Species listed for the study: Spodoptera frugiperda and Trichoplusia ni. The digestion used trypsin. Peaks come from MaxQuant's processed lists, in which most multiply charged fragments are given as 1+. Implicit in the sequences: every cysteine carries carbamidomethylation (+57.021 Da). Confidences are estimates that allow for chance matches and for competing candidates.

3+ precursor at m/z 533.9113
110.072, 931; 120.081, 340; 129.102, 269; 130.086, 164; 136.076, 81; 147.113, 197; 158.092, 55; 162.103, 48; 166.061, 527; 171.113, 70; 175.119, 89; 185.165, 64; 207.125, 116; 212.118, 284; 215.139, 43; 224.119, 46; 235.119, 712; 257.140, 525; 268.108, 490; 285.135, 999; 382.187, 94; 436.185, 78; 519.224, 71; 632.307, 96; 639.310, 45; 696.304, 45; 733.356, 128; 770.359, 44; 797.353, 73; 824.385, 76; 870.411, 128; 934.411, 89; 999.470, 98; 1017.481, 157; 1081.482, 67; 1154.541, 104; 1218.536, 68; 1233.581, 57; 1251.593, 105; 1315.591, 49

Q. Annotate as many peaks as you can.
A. 110.07 imm. H, 120.08 imm. F, 129.10 y1-H2O, 130.09 y1-NH3, 147.11 y1, 207.13 int HP-CO, 215.14 int TL, 235.12 int HP, 257.14 a2, 285.14 b2, 382.19 b3, 436.19 y3, 519.22 y4-CH4SO, 632.31 y5-CH4SO, 696.30 y5, 733.36 y6-CH4SO, 797.35 y6, 870.41 y7-CH4SO, 934.41 y7, 1017.48 y8-CH4SO, 1081.48 y8, 1154.54 y9-CH4SO, 1218.54 y9, 1251.59 y10-CH4SO, 1315.59 y10

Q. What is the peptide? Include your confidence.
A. FHPHFHTLM[Oxidation]CEK (confidence 0.99)

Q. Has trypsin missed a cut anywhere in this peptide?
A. No.